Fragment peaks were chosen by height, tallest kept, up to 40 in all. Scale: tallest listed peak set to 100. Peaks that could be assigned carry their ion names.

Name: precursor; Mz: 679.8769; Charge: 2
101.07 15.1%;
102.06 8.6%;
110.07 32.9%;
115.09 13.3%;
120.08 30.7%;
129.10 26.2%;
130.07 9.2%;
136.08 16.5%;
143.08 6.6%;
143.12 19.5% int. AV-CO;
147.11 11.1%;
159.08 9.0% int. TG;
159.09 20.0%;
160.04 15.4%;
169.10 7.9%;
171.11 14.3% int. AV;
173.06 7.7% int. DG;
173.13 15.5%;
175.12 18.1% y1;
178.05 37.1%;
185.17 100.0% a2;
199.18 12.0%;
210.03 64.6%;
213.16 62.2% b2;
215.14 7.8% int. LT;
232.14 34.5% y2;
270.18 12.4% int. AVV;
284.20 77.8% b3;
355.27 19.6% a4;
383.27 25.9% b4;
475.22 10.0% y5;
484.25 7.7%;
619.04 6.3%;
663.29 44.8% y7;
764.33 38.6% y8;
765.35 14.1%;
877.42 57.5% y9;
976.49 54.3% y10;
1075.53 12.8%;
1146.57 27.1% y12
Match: VLAVVLTGMGADGR [very high, 99%]
Formula: C58H103N17O18S
Precursor error: +0.4 ppm
Bonds covered: 9 of 13
Precursor neutral mass: 1357.739 Da

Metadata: The protease used was trypsin. Run on Orbitrap Fusion. The peak lists were processed by MaxQuant, which moves fragments of known charge to their 1+ m/z.